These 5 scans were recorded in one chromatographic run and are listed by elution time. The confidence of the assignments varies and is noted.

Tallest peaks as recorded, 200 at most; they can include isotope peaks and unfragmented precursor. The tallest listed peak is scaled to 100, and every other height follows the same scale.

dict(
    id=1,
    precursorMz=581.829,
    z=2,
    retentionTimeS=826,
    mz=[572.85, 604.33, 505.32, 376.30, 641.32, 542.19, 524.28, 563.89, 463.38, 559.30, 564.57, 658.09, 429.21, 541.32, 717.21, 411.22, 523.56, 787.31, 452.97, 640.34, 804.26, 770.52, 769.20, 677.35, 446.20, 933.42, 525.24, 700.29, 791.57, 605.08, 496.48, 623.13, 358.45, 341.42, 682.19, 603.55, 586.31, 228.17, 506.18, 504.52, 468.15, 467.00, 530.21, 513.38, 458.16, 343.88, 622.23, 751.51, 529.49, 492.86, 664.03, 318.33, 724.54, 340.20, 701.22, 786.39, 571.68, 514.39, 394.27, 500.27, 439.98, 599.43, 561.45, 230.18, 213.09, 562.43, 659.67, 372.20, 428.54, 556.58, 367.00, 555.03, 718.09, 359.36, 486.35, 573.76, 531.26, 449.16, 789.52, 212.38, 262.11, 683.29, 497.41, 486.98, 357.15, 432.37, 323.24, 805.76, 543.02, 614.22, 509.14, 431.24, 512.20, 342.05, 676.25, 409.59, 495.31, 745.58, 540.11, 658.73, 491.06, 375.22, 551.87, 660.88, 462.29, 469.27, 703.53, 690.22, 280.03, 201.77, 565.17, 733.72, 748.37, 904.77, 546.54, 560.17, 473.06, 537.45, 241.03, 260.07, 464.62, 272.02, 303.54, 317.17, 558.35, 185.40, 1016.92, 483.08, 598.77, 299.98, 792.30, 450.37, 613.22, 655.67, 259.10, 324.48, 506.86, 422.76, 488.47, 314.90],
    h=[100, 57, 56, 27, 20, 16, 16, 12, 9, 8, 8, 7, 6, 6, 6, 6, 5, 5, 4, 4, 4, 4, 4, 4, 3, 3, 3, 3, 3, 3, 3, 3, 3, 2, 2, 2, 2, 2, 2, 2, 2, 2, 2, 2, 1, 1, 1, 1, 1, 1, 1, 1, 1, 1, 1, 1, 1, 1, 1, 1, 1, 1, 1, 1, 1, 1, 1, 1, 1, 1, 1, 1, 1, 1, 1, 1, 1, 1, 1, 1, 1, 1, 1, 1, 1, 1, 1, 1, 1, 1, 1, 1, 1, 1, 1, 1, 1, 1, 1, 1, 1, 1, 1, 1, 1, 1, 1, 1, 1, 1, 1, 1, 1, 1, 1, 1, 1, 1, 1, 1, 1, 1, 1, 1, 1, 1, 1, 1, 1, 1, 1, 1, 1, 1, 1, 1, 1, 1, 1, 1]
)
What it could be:
#1 QTESLVEK[TMT6plex] (prob. 99%)
Modifications: a TMT 6/10/11-plex tag on K8
Monoisotopic mass: 1161.6444 Da
Neutral mass: 1161.643 Da
Residues the ladder does not order: Q1-T2, E3-S4
Matched peaks: precursor-H2O++ at 572.85, y3 at 604.33, y2 at 505.32, y1 at 376.30, b6-NH3 at 641.32, b5-NH3 at 542.19, b5 at 559.30, b4-NH3 at 429.21, b5-H2O at 541.32, b7 at 787.31, b6-H2O at 640.34, b7-H2O at 769.20, b4 at 446.20, y6 at 933.42, y4-NH3 at 700.29, y3-H2O at 586.31, y2 isotope at 506.18, y4-NH3 isotope at 701.22, b5-NH3 isotope at 543.02, b5 isotope at 560.17

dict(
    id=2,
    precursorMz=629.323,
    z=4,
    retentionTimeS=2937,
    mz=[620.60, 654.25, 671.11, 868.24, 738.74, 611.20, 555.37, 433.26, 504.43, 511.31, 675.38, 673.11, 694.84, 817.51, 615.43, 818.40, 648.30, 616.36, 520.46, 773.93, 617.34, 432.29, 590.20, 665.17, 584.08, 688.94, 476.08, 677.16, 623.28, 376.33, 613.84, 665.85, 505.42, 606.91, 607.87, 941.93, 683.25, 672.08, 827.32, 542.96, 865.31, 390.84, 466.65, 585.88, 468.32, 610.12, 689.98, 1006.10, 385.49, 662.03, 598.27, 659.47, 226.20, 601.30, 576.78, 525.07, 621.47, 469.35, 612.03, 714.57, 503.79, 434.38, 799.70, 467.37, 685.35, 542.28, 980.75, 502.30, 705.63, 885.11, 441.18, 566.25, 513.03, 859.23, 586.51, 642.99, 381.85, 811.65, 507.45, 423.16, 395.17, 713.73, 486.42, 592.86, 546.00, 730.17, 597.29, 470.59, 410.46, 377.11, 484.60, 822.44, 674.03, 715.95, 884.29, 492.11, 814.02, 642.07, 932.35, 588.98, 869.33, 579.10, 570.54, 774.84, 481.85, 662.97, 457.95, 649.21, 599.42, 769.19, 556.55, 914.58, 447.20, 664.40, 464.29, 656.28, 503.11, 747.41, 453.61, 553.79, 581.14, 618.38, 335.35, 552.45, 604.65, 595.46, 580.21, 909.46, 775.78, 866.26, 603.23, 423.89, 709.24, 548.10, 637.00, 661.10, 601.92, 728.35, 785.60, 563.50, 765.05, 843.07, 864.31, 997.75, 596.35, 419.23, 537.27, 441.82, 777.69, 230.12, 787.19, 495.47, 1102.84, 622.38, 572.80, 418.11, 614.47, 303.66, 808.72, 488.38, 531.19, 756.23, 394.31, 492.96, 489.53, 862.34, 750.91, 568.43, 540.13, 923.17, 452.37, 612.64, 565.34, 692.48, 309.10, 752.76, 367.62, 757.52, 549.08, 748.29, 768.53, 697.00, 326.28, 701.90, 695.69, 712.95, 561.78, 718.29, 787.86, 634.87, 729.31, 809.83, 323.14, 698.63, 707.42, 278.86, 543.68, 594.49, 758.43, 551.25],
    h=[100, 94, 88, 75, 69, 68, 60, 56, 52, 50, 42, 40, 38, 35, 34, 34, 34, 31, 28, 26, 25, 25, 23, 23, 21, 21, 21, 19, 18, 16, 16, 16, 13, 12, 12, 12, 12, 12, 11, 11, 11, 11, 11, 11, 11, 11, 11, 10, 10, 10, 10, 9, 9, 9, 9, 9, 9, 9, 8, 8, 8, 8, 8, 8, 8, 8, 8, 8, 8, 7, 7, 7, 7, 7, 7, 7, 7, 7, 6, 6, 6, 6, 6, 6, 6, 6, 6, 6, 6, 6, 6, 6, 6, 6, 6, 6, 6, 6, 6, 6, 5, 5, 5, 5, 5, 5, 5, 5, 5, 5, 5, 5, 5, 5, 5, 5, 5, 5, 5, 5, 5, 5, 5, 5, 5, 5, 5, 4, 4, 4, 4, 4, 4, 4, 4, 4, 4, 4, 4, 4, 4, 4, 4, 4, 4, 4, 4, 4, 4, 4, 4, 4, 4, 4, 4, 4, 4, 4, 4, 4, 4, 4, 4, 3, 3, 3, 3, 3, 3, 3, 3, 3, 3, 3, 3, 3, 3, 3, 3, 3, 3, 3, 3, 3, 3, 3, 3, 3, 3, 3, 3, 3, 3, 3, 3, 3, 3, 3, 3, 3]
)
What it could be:
#1 [TMT6plex]-THSPQTSAMLFTVDNEAGK[TMT6plex] plus a sodium ion in place of a proton (+21.982 Da), site not determined (prob. 90%)
Protein match: Alanine--tRNA ligase, cytoplasmic (Aars1, Q8BGQ7)
Location: 880-898
Taxon: Mus musculus
Neutral mass: 2513.263 Da
Matched peaks: y14++ at 868.24, y11++ at 738.74, b3 at 555.37, y2 at 433.26, y3 at 504.43, y10++ at 673.11, y13++ at 817.51, b8++ at 520.46, y12++ at 773.93, y1 at 376.33, y3 isotope at 505.42, y8++ at 542.96, b5++ at 390.84, b9++ at 585.88, b2 at 468.32, b16++ at 1006.10, y5++ at 385.49, y2 isotope at 434.38, b3 isotope at 556.55

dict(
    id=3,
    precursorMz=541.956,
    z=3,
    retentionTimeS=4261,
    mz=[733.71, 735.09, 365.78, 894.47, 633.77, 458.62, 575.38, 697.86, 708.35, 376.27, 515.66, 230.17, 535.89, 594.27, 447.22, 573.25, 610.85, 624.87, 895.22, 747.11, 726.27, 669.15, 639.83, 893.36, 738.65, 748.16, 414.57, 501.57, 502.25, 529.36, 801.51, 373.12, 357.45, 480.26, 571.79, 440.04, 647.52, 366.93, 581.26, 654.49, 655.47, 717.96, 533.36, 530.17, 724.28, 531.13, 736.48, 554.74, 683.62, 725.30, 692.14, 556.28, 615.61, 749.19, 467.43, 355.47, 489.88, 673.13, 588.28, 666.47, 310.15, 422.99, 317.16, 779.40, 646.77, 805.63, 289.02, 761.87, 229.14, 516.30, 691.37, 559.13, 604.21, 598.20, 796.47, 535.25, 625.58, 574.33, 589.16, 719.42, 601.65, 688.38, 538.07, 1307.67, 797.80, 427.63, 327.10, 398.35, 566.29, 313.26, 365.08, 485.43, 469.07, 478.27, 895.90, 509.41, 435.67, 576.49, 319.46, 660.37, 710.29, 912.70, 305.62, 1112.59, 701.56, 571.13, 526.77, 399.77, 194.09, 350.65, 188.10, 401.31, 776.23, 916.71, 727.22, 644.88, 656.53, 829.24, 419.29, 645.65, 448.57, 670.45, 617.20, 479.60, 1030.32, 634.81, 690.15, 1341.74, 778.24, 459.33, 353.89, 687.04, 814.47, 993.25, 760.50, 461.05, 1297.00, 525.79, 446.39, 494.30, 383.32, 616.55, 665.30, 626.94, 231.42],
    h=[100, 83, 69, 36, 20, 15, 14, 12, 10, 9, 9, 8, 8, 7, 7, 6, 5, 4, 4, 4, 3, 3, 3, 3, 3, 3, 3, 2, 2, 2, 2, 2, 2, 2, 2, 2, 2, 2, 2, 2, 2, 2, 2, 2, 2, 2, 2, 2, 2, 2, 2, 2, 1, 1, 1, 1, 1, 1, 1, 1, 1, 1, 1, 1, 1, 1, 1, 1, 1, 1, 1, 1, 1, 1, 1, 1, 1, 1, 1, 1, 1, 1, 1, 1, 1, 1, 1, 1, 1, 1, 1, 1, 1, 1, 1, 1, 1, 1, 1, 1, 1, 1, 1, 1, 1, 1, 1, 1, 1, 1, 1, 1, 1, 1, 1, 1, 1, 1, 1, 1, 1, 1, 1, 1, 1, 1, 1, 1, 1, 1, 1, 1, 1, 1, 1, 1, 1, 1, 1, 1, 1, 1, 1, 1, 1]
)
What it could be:
#1 [TMT6plex]-SYWLDNFAK[TMT6plex], carrying a sodium ion in place of a proton (+21.982 Da) at an undetermined site (prob. 40%)
#2 another sequence or form (prob. 60%)
Neutral mass: 1622.846 Da
Matched peaks: b5++ at 458.62, y4 at 708.35, y1 at 376.27, b6++ at 515.66, y3 at 594.27, y2 at 447.22, b8++ at 624.87, b2 at 480.26

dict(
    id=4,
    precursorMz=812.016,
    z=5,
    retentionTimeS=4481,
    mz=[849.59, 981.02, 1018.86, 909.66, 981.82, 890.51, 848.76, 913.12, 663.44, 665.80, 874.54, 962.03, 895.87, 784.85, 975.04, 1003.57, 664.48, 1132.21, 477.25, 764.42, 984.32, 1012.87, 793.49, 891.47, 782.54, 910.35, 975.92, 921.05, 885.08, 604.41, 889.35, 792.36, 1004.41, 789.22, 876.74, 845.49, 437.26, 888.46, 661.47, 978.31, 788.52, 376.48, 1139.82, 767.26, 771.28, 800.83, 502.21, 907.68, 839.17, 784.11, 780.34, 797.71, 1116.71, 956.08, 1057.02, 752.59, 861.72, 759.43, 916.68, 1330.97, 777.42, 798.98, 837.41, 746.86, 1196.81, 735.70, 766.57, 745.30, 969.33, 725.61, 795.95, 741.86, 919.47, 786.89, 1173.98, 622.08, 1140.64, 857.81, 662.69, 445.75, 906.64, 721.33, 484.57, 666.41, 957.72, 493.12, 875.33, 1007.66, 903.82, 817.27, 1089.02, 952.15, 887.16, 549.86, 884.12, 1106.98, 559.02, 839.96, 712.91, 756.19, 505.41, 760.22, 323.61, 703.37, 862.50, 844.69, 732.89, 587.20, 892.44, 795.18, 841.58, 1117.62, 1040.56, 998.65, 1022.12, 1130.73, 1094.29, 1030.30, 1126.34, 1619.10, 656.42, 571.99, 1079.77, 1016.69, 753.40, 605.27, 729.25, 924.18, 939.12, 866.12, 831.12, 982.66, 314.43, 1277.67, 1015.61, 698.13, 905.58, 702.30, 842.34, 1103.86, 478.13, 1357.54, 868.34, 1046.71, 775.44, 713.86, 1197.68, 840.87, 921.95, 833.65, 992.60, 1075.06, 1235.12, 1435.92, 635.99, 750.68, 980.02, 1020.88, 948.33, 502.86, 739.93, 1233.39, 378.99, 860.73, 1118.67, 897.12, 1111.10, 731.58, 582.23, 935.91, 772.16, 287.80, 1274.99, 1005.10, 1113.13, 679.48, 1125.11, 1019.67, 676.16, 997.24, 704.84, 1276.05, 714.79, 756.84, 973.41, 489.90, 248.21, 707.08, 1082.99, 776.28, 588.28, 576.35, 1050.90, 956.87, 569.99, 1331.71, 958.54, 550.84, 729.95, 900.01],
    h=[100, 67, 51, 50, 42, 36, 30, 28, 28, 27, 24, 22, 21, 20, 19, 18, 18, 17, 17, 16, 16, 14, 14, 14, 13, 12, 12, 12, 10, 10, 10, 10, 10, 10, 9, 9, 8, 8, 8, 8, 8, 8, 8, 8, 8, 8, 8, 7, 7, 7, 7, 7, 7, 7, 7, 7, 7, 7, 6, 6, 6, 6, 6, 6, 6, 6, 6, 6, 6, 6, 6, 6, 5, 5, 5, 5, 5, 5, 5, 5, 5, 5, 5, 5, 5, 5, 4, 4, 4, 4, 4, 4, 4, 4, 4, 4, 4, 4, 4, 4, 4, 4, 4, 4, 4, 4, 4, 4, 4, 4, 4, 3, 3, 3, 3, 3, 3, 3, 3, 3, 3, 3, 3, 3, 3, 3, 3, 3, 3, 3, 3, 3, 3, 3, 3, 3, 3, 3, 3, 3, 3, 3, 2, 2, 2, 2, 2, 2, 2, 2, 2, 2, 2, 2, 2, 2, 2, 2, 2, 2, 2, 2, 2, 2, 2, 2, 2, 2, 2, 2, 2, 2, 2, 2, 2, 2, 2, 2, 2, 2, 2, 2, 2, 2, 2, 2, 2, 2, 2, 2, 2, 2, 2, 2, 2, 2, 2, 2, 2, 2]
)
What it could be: unassigned
Neutral mass: 4055.044 Da

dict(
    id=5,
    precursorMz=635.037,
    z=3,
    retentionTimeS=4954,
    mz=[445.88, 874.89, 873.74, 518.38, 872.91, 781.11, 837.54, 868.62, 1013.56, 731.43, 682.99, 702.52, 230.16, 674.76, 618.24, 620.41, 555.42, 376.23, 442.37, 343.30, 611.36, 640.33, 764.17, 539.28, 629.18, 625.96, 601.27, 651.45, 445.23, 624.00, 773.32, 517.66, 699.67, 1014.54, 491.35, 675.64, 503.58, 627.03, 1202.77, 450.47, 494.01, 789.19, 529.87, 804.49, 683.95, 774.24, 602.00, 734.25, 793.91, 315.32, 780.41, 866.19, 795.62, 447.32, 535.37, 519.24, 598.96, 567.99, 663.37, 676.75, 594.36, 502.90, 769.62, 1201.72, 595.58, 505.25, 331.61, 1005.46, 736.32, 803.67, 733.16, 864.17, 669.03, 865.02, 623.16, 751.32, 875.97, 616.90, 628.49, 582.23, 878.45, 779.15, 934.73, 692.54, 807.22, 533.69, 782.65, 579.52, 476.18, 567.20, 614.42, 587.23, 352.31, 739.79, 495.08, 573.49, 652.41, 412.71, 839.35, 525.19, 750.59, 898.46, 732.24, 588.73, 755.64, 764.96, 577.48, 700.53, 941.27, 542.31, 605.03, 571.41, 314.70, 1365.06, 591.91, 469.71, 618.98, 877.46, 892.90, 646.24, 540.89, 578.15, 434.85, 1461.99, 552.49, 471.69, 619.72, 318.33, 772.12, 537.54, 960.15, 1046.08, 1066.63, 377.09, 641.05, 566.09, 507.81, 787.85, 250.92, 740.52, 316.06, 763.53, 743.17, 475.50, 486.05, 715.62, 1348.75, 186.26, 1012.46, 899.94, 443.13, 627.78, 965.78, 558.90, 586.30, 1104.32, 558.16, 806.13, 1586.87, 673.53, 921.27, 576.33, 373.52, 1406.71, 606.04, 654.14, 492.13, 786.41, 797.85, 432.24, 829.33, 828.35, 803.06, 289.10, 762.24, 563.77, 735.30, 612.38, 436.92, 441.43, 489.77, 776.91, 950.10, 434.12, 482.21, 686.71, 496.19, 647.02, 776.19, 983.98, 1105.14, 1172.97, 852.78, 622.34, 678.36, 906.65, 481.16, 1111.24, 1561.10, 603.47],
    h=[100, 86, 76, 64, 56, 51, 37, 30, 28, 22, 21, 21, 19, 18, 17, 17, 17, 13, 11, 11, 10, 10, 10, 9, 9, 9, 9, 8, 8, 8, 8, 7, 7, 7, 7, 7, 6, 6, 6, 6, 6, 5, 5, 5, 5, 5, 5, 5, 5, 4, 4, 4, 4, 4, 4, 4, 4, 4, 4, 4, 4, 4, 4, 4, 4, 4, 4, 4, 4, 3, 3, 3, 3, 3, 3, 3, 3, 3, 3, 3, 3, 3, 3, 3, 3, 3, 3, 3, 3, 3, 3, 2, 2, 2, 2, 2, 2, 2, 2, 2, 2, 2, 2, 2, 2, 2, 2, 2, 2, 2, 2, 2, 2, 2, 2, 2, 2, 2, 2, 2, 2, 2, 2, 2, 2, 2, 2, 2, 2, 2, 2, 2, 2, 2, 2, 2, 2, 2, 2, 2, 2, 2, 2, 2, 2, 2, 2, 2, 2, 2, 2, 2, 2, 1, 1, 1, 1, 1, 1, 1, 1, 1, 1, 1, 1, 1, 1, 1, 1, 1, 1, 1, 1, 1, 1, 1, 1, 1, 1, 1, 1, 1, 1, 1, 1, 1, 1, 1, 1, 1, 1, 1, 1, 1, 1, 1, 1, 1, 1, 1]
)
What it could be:
#1 [TMT6plex]-IVIFPVDVETYK[TMT6plex] with a sodium ion in place of a proton (+21.982 Da); the site is not settled (prob. 90%)
Protein match: Protein mono-ADP-ribosyltransferase PARP9 (Parp9, Q8CAS9)
Location: 471-482
Taxon: Mus musculus
Neutral mass: 1902.089 Da
Matched peaks: b7++ at 518.38, y11++ at 781.11, y5 at 868.62, y10++ at 731.43, b10++ at 682.99, b4 at 702.52, y9++ at 674.76, b3 at 555.42, y1 at 376.23, b2 at 442.37, b1 at 343.30, y3 at 640.33, y2 at 539.28, precursor-H2O+++ at 629.18, y8++ at 601.27, a1 at 315.32, y8 at 1201.72, y6 at 1005.46, y1 isotope at 377.09

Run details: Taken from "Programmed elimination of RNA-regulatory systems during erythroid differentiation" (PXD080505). Species listed for the study: Homo sapiens and Mus musculus. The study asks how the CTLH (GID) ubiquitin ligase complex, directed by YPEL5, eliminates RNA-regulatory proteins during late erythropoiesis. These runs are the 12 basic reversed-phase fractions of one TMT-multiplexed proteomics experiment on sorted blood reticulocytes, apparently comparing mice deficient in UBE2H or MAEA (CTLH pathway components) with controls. Experimental condition: material: sorted blood reticulocytes; method: TMT multiplexed, SPS-MS3 with FAIMS; fraction: BPRP fraction 05. Digestion was done with trypsin. Fragmentation used: CID. Fragments were measured at unit resolution, so match them within 0.5 m/z.